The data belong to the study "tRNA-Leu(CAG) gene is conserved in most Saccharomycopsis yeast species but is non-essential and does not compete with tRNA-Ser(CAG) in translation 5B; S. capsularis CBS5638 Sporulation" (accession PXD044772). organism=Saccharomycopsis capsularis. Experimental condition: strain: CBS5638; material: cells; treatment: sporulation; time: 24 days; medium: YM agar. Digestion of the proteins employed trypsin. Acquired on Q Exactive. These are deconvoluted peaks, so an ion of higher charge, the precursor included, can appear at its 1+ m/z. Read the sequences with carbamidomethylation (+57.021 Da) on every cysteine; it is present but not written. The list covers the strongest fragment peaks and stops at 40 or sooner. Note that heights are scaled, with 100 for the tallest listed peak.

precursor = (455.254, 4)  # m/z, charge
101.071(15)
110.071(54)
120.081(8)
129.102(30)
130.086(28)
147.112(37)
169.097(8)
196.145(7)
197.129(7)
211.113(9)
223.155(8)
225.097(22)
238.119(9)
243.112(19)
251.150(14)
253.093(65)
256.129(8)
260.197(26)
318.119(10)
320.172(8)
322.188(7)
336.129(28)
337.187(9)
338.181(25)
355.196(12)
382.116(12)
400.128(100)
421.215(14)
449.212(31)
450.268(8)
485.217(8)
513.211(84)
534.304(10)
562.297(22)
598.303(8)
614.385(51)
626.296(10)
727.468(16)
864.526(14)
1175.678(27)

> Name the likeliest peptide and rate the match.
* DHM(+15.99)LLQLSHLPASVLK, 99%

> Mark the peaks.
101.071 -> imm(Q), 110.071 -> imm(H), 129.102 -> y1-H2O+, 130.086 -> y1-NH3+, 147.112 -> y1+, 169.097 -> int PA, 223.155 -> int HL-CO, 225.097 -> a2+, 238.119 -> int PAS-H2O, 251.150 -> int HL, 253.093 -> b2+, 256.129 -> int PAS, 260.197 -> y2+, 320.172 -> int LSH-H2O, 336.129 -> b3-CH4SO+, 338.181 -> int LSH, 355.196 -> int PASV, 382.116 -> b3-H2O+, 400.128 -> b3+, 449.212 -> b4-CH4SO+, 485.217 -> a4+, 513.211 -> b4+, 562.297 -> b5-CH4SO+, 598.303 -> a5+, 614.385 -> y6+, 626.296 -> b5+, 727.468 -> y7+, 864.526 -> y8+, 1175.678 -> y11-NH3+

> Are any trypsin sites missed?
Zero missed sites.